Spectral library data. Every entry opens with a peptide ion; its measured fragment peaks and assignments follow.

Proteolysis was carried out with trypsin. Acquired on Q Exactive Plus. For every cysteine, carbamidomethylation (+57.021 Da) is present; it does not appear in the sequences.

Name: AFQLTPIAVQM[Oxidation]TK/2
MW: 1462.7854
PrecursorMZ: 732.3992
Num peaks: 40
101.071 48 imm(Q)
120.081 28 imm(F)
129.102 19 y(1)-H2O
136.075 14
146.081 15
147.113 14 y(1)
183.149 24
187.144 15
191.118 19 a(2)
210.025 36
211.143 12
214.118 11
215.139 12
219.113 22 b(2)
242.150 12
268.166 11
276.132 17
343.160 13
347.171 56 b(3)
361.187 25
543.295 10 b(5)-H2O
561.303 21 b(5)
599.376 13
611.426 25
693.360 14 y(6)
789.417 15 y(7)-NH3
839.499 36 y(8)-CH4SO
887.503 45
903.495 100 y(8)
943.503 14
988.543 18
1004.546 40 y(9)
1042.602 13
1099.594 11
1101.629 13
1117.632 10 y(10)
1345.661 12
1700.901 19
1720.807 14
1813.987 35
Confidence: 99%

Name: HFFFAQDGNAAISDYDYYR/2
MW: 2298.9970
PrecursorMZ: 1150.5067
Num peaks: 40
175.118 5 y(1)
257.140 19 a(2)
285.134 40 b(2)
338.180 2 y(2)
414.192 18 b(3)-H2O
432.203 10 b(3)
501.243 13 y(3)
579.273 5 b(4)
650.308 10 b(5)
778.366 4 b(6)
779.334 17 y(5)
893.385 13 b(7)
895.362 3
981.391 18 y(7)
1082.477 2
1094.480 7 y(8)
1135.494 5 b(10)
1165.501 8 y(9)
1166.539 4
1206.527 6 b(11)
1237.564 3
1320.625 4
1350.576 2 y(11)
1407.614 29 y(12)
1522.649 13 y(13)
1524.645 3
1634.662 3
1650.709 12 y(14)
1721.741 20 y(15)
1800.781 2
1868.784 8 y(16)
1869.815 18
2015.896 14 y(17)
2016.864 19
2018.882 5
2019.777 2
2162.921 3 y(18)
2236.155 8
2281.984 25
2300.004 100 parent
Confidence: 99%

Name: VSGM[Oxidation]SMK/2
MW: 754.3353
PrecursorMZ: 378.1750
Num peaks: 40
55.055 5
69.046 3
70.066 26
72.082 100 imm(V)
74.061 7
84.045 4
84.082 13 imm(K-NH3)
86.061 7
86.097 11
101.072 3
102.055 3
110.072 18
113.071 10
129.103 17 y(1)-H2O
130.087 5 y(1)-NH3
131.082 18
141.102 3
147.113 11 y(1)
159.077 16
159.113 12 a(2)
175.119 15
187.108 8 b(2)
227.103 3
244.165 6
278.154 2 y(2)
293.650 2
354.215 3
355.160 11
355.199 2
365.185 3 y(3)
501.268 5
505.244 8 y(5)-CH4SO
540.290 3
569.242 15 y(5)
592.276 19 y(6)-CH4SO
598.320 87
619.309 2
656.273 36 y(6)
738.372 7
755.372 7
Confidence: 99%

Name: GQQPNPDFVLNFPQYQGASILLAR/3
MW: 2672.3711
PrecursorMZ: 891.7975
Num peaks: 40
186.087 6 b(2)
212.102 2 internal PN
226.118 10 internal QP
228.133 3 internal LN
246.156 4 y(2)
297.120 3 b(3)-NH3
314.145 9 b(3)
359.239 3 y(3)
360.152 2 internal PDF
389.181 3 internal PQY
424.181 2 internal PNPD
472.321 5 y(4)
517.239 4 internal PQYQ
670.318 6 internal PNPDFV
672.437 8 y(6)
686.346 3 internal PDFVLN
743.472 5 y(7)
783.396 3
800.496 33 y(8)
833.414 3
884.383 4 b(8)
910.543 3 y(9)-H2O
928.554 20 y(9)
966.437 3 b(9)-NH3
983.457 8 b(9)
1027.487 2
1044.512 6
1091.617 24 y(10)
1096.536 3 b(10)
1210.577 4 b(11)
1219.675 8 y(11)
1299.703 10 y(12)-NH3
1316.729 100 y(12)
1340.629 5 b(12)-NH3
1357.650 3 b(12)
1358.630 2
1463.799 17 y(13)
1464.780 3
1577.841 6 y(14)
1690.920 4 y(15)
Confidence: 99%

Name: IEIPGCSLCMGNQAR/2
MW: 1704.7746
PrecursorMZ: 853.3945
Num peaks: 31
175.119 2 y(1)
210.025 1
215.139 4 a(2)
243.133 19 b(2)
246.156 2 y(2)
261.155 6
287.117 1
315.111 2 internal PGC
338.207 2 b(3)-H2O
356.217 1 b(3)
360.224 1
402.144 1 internal PGCS
409.281 1
417.246 6
437.274 3
494.296 10
515.228 1 internal PGCSL
516.313 3
545.279 4 y(5)
565.368 1
593.367 3
836.350 9 y(7)
836.491 1
949.436 4 y(8)
1036.465 6 y(9)
1196.489 2 y(10)
1253.522 6 y(11)
1332.553 2
1350.569 100 y(12)
1350.892 1
1463.655 13 y(13)
Confidence: 99%